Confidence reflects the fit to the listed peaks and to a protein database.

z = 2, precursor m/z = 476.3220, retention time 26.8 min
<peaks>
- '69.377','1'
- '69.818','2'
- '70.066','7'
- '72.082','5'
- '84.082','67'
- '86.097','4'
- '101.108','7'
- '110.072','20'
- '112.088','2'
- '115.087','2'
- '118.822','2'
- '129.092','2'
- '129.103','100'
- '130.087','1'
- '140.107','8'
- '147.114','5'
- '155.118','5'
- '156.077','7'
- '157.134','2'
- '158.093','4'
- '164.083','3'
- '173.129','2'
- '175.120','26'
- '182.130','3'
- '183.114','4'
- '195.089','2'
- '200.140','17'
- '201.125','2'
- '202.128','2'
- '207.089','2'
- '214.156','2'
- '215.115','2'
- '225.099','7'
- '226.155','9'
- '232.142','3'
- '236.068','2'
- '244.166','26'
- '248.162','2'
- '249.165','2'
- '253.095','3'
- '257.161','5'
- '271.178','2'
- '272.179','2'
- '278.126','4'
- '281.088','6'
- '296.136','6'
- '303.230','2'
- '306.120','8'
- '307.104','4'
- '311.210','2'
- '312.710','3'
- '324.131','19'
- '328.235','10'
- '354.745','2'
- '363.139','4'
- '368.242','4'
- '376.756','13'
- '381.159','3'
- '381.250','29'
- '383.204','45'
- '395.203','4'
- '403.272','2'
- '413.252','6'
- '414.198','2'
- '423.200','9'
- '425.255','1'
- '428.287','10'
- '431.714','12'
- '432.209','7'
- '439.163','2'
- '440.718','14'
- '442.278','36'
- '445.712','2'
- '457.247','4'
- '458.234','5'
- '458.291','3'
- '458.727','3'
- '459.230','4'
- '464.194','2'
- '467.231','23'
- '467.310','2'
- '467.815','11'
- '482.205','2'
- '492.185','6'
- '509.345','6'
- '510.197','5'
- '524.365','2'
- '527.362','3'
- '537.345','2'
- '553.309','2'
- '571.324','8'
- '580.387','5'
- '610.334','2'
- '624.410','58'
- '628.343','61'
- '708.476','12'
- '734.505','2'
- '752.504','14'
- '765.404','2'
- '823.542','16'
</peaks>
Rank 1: KAKPVK(+56.03)PK, 90%
Calculated mass: 950.6277 Da
Cleavages seen: 7 of 7
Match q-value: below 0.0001
Organism: Homo sapiens
Measured neutral mass: 950.629 Da
Marked peaks: 147.114 y1, 244.166 y2, 428.287 y3, 527.362 y4, 624.410 y5, 312.710 y5 2+, 752.504 y6, 376.756 y6 2+, 823.542 y7, 200.140 b2, 328.235 b3, 708.476 b6, 354.745 b6 2+, 403.272 b7 2+, 129.103 y1-H2O, 130.087 y1-NH3, 226.155 y2-H2O, 509.345 y4-H2O, 368.242 y6-NH3 2+, 182.130 b2-H2O, 183.114 b2-NH3, 311.210 b3-NH3, 101.108 a1, 381.250 int PVK(+56.03), 70.066 immonium P, 72.082 immonium V, 84.082 immonium K-NH3

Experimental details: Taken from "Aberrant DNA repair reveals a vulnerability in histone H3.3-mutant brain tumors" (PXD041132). Sample source (organism): Homo sapiens. The sample: strain: U2OS; material: cells (histone gel bands from total extract). Digested with trypsin. Precursors were fragmented using HCD; instrument: Q Exactive HF.